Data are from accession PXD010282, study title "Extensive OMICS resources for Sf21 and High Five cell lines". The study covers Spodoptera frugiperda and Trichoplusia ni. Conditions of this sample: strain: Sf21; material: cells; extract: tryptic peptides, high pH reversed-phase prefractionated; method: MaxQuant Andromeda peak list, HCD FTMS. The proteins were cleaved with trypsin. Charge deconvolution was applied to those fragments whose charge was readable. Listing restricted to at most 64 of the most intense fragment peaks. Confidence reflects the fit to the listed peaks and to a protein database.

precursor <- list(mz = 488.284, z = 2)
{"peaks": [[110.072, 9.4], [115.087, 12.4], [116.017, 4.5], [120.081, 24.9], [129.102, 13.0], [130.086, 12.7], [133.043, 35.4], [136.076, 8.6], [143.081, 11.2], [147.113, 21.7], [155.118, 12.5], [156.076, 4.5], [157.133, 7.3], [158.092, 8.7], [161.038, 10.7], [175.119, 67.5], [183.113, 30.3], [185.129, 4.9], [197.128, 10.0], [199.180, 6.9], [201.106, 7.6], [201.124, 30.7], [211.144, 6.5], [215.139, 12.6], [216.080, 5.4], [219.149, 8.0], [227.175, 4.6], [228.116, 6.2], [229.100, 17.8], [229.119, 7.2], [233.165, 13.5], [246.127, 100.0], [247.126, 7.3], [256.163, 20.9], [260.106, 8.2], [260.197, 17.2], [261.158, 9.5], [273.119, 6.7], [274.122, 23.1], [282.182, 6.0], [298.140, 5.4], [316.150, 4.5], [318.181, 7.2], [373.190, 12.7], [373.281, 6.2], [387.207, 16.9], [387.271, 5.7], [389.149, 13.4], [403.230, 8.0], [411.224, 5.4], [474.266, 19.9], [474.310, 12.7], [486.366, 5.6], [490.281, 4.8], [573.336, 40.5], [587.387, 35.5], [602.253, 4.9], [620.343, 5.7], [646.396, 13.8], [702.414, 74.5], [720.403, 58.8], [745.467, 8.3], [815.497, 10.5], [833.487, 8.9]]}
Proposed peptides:
#1 AAIFVALDR (confidence 0.99)
PTMs: none
Formula: C45H74N12O12
Share of listed intensity explained: 29%
Order not shown by the fragments: L7-D8
Fragment assignments: 115.087 a2 | 120.081 imm(F) | 143.081 b2 | 158.092 y1-NH3 | 175.119 y1 | 256.163 b3 | 273.119 y2-NH3 | 318.181 FVA internal | 403.230 b4 | 474.266 y4 | 573.336 b6 | 720.403 y6 | 833.487 y7